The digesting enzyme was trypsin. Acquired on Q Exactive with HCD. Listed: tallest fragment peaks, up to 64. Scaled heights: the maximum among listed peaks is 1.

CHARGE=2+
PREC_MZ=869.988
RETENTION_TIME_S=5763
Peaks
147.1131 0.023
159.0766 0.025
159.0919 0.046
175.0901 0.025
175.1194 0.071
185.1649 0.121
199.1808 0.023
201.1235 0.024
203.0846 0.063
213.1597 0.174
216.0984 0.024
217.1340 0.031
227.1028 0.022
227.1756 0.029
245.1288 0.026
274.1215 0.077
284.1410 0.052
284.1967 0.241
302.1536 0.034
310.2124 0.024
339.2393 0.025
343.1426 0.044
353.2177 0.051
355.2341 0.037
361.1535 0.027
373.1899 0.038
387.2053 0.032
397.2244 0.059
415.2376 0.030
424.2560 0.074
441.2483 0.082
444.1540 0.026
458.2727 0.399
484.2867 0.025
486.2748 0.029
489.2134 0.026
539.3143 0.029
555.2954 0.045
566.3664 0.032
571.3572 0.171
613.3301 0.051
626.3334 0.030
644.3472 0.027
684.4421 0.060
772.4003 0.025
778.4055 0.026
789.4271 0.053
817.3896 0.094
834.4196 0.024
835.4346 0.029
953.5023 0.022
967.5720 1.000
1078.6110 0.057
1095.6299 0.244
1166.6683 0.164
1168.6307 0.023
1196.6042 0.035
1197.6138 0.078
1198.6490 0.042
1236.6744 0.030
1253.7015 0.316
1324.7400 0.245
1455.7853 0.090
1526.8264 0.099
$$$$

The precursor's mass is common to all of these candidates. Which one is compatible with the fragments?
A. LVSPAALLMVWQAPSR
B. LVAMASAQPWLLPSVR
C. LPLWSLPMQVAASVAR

Best fit: B

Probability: 0.99
What each peak is: 159.0766 is AS internal, 159.0919 is imm W, 175.0901 is AM-CO internal, 175.1194 is y1, 185.1649 is a2, 199.1808 is LL-CO internal, 203.0846 is AM internal, 213.1597 is b2, 227.1756 is LL internal, 274.1215 is AMA internal, 284.1410 is PW internal, 284.1967 is b3, 302.1536 is VAM internal, 361.1535 is AMAS internal, 373.1899 is VAMA internal, 397.2244 is b4-H2O, 415.2376 is b4, 441.2483 is y4-NH3, 458.2727 is y4, 484.2867 is y8^2, 486.2748 is b5, 539.3143 is y9-H2O^2, 555.2954 is b6-H2O, 571.3572 is y5, 626.3334 is b7-H2O, 644.3472 is b7, 684.4421 is y6, 772.4003 is b8, 967.5720 is y8, 1078.6110 is y9-NH3, 1095.6299 is y9, 1166.6683 is y10, 1168.6307 is b11, 1236.6744 is y11-NH3, 1253.7015 is y11, 1324.7400 is y12, 1455.7853 is y13, 1526.8264 is y14